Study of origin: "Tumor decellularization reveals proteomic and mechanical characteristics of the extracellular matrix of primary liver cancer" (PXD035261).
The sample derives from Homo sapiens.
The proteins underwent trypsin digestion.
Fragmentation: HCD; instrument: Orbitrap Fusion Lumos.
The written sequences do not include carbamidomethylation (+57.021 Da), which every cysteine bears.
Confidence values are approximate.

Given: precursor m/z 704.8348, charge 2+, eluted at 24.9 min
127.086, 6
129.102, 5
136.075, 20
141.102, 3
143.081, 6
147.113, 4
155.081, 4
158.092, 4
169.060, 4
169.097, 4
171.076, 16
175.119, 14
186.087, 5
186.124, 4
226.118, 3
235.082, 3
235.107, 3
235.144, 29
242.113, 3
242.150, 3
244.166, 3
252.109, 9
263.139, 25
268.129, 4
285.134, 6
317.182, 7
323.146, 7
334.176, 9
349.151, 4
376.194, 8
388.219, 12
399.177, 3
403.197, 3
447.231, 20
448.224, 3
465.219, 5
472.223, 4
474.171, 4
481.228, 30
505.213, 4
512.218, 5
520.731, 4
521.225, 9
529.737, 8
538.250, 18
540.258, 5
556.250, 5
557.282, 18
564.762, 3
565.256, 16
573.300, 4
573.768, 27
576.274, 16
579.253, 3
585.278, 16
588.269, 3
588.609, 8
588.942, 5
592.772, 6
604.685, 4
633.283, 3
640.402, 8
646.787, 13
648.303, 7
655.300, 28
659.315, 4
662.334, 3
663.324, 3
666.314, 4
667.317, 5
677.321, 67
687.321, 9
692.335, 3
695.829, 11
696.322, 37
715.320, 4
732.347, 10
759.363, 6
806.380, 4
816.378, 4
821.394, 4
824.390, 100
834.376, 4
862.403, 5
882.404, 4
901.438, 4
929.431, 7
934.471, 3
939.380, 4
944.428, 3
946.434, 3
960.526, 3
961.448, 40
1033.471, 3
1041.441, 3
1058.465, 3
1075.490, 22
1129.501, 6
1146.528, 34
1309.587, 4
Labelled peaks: 136.075 [imm Y], 158.092 [y1-NH3], 175.119 [y1], 186.087 [int(AN)], 235.107 [int(YA)], 235.144 [a2], 252.109 [int(NH)], 263.139 [b2], 285.134 [int(HF)], 323.146 [int(ANH)], 334.176 [b3], 349.151 [int(YAN)], 376.194 [y4], 399.177 [int(NHF)], 447.231 [y5], 472.223 [y9-H2O++], 481.228 [y9++], 529.737 [y10-NH3++], 538.250 [y10++], 557.282 [a5], 564.762 [y11-H2O++], 565.256 [b11-H2O++], 573.768 [y11++], 576.274 [y6], 585.278 [b5], 646.787 [y12-NH3++], 655.300 [y12++], 659.315 [y7-H2O], 677.321 [y7], 695.829 [precursor-H2O++], 696.322 [precursor-NH3++], 715.320 [b6-NH3], 732.347 [b6], 806.380 [y8-H2O], 824.390 [y8], 944.428 [b8-H2O], 961.448 [y9], 1033.471 [b9], 1058.465 [y10-NH3], 1075.490 [y10], 1129.501 [b11-H2O], 1146.528 [y11], 1309.587 [y12]
Best match: VYANHFTEAGGSR
Conf.: very high
PTMs: none
Molecular formula: C61H89N19O20
Precursor mass error: +1.4 ppm
Bond coverage: 10 of 12
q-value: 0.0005
Protein match: Collagen alpha-3(VI) chain (COL6A3, P12111)
Species: Homo sapiens
Precursor neutral mass: 1407.655 Da
Termini: one end was not made by the enzyme
Order not fixed by the main ion series: G10-S12